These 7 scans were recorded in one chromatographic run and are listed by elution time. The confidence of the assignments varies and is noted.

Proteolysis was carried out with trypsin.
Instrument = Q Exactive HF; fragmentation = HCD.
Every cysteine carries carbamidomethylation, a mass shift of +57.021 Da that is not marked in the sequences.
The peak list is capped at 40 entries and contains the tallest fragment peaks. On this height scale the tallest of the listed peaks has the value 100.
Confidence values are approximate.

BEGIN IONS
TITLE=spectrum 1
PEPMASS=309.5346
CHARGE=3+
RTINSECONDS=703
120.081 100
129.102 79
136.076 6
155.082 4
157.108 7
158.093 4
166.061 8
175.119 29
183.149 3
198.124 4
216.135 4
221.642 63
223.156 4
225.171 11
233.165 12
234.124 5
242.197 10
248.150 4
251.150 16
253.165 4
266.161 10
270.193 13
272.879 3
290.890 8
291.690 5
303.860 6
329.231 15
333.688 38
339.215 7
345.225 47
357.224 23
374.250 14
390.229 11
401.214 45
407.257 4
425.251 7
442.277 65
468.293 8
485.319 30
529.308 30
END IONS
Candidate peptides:
  KLSRPAVR 45%
  something unlisted 55%
Assigned peaks: [(157.108, "y1-H2O"), (158.093, "y1-NH3"), (175.119, "y1"), (221.642, "y4^2+"), (291.690, "b5^2+"), (303.860, "precursor-NH3^3+"), (339.215, "int(LSR-H2O)"), (345.225, "y3"), (357.224, "int(LSR)"), (425.251, "y4-NH3"), (442.277, "y4"), (468.293, "b4-NH3"), (485.319, "b4")]

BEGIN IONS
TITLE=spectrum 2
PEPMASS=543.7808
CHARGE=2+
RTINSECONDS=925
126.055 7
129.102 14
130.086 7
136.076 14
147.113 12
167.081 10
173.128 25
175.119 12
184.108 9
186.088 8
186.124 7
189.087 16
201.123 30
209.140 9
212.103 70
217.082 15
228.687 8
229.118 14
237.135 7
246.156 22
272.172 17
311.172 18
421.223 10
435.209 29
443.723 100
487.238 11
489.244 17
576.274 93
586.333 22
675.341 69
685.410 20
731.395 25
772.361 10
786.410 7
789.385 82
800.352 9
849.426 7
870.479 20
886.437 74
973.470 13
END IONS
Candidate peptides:
  ISPNVSNEAR 99%
Calculated mass: 1085.5465 Da
Share of listed intensity explained: 71%
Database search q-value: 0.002
Assigned peaks: [(173.128, "a2"), (175.119, "y1"), (184.108, "int(PN-CO)"), (201.123, "b2"), (212.103, "int(PN)"), (246.156, "y2"), (311.172, "int(PNV)"), (435.209, "y8-NH3^2+"), (443.723, "y8^2+"), (487.238, "y9^2+"), (489.244, "y4"), (576.274, "y5"), (675.341, "y6"), (772.361, "y7-NH3"), (789.385, "y7"), (886.437, "y8"), (973.470, "y9")]

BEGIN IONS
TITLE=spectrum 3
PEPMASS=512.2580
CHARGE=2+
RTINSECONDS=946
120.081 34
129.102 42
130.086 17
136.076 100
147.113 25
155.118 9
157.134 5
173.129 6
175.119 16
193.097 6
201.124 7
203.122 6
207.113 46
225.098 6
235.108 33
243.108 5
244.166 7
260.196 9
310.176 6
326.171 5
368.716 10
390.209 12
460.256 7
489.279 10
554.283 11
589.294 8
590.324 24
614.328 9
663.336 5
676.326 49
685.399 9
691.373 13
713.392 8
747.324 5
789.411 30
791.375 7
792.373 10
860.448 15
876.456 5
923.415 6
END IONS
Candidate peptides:
  YAISENQAK 98%
Calculated mass: 1022.5033 Da
Share of listed intensity explained: 60%
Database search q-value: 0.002
Assigned peaks: [(129.102, "y1-H2O"), (130.086, "y1-NH3"), (136.076, "immonium Y"), (147.113, "y1"), (201.124, "y2-NH3"), (207.113, "a2"), (235.108, "b2"), (243.108, "int(NQ)"), (460.256, "y4"), (589.294, "y5"), (676.326, "y6"), (789.411, "y7"), (860.448, "y8")]

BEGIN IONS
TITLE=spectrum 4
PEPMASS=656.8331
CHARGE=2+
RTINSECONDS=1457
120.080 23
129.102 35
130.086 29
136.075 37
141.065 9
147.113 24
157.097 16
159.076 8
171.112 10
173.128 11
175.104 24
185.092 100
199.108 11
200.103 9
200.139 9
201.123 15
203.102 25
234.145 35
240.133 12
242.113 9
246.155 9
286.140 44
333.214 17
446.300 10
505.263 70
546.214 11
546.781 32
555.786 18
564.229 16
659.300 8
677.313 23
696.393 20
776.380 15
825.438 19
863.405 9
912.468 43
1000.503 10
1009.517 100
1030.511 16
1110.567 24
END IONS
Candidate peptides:
  TTTPSESYIVSK 99%
Calculated mass: 1311.6558 Da
Share of listed intensity explained: 77%
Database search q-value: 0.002
Assigned peaks: [(129.102, "y1-H2O"), (130.086, "y1-NH3"), (136.075, "immonium Y"), (147.113, "y1"), (171.112, "int(TP-CO)"), (185.092, "b2-H2O"), (199.108, "int(TP)"), (203.102, "b2"), (234.145, "y2"), (286.140, "b3-H2O"), (333.214, "y3"), (446.300, "y4"), (505.263, "y9^2+"), (546.781, "y10-H2O^2+"), (555.786, "y10^2+"), (564.229, "int(PSESY)"), (677.313, "int(PSESYI)"), (696.393, "y6"), (825.438, "y7"), (912.468, "y8"), (1009.517, "y9"), (1110.567, "y10")]

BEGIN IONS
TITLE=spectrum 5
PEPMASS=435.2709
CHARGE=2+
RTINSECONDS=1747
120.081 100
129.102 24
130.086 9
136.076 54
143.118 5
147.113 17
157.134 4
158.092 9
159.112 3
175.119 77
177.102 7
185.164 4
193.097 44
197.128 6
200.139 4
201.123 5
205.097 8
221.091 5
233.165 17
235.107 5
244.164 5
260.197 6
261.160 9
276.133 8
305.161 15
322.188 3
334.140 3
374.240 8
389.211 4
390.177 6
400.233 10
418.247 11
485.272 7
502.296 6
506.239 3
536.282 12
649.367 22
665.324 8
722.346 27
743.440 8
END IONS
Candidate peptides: no confident match

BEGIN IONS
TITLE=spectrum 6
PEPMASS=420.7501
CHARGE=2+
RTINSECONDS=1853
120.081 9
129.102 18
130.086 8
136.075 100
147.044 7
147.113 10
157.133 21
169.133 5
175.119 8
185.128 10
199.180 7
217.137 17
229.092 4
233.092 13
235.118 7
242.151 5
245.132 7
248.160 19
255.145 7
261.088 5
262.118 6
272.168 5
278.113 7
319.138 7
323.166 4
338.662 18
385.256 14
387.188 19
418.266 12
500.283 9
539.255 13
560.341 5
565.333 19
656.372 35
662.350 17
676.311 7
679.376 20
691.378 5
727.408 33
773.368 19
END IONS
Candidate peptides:
  LQVVEPR 75%
  something unlisted 25%
Assigned peaks: [(175.119, "y1"), (242.151, "b2"), (255.145, "y2-NH3"), (272.168, "y2"), (500.283, "y4"), (727.408, "y6")]

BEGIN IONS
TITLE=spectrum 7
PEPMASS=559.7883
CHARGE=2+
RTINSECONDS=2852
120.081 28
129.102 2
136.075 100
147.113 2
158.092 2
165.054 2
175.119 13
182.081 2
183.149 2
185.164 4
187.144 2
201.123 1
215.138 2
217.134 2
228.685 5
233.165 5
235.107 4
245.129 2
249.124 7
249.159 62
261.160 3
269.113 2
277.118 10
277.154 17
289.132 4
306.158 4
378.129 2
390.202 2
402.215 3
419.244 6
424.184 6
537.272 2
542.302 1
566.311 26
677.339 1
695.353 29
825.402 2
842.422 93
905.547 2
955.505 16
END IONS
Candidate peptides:
  YLFEFMLR 95%
Calculated mass: 1117.5630 Da
Share of listed intensity explained: 91%
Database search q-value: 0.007
Assigned peaks: [(120.081, "immonium F"), (136.075, "immonium Y"), (158.092, "y1-NH3"), (175.119, "y1"), (233.165, "int(LF-CO)"), (249.124, "int(FE-CO)"), (249.159, "a2"), (261.160, "int(LF)"), (277.118, "int(FE)"), (277.154, "b2"), (390.202, "int(LFE)"), (402.215, "y3-NH3"), (419.244, "y3"), (424.184, "int(FEF)"), (537.272, "int(LFEF)"), (566.311, "y4"), (677.339, "y5-H2O"), (695.353, "y5"), (825.402, "y6-NH3"), (842.422, "y6"), (955.505, "y7")]